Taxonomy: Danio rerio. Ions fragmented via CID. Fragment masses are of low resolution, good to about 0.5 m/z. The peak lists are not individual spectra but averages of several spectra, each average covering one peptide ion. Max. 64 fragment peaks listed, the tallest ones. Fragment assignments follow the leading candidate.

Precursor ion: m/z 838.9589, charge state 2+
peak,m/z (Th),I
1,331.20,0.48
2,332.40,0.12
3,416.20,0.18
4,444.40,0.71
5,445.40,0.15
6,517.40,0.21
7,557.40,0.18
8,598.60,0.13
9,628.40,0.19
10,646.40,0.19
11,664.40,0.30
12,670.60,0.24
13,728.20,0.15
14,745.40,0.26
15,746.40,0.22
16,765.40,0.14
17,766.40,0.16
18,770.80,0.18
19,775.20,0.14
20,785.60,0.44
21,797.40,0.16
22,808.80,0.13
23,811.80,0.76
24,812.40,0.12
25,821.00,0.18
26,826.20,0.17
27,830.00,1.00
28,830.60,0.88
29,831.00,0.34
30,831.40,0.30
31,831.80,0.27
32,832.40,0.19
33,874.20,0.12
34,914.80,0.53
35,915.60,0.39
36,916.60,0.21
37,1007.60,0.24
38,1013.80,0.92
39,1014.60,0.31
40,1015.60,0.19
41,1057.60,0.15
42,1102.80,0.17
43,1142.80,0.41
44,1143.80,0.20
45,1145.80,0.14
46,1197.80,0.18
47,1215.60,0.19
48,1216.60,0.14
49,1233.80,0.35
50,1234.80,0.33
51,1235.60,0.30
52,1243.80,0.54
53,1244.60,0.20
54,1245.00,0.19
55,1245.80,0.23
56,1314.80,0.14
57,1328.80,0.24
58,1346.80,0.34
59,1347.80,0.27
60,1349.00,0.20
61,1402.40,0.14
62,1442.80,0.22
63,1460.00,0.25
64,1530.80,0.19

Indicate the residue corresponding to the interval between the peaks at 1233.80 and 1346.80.
The peaks are 113.00 apart, matching leucine or isoleucine (L/I) with residue mass 113.08.

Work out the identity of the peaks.
331.20: y3 +LAK
444.40: y4 +I
557.40: y5 +L
670.60: y6 +I
785.60: y7 +D
914.80: y8 +E
1013.80: y9 +V
1142.80: y10 +E
1243.80: y11 +T
1314.80: y12 +A
775.20: y14²⁺ +FS
664.40: b7
1007.60: b10 +VED
1233.80: b12 +IL
1346.80: b13 +I
1460.00: b14 +L
517.40: b6-H2O
646.40: b7-H2O
745.40: b8-H2O
1215.60: b12-H2O
1328.80: b13-H2O
830.00: precursor-H2O²⁺
445.40: y4 iso1
1143.80: y10 iso1
1216.60: b12-H2O iso1
1234.80: b12 iso1
1347.80: b13 iso1

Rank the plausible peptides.
- AGFSATEVEDILILAK	confident, 99%

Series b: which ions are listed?
b7, b10, b12, b13 and b14.

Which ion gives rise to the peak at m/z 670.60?
The ion at m/z 670.60 is y6, corresponding to the last 6 residues (ILILAK), charge 1+.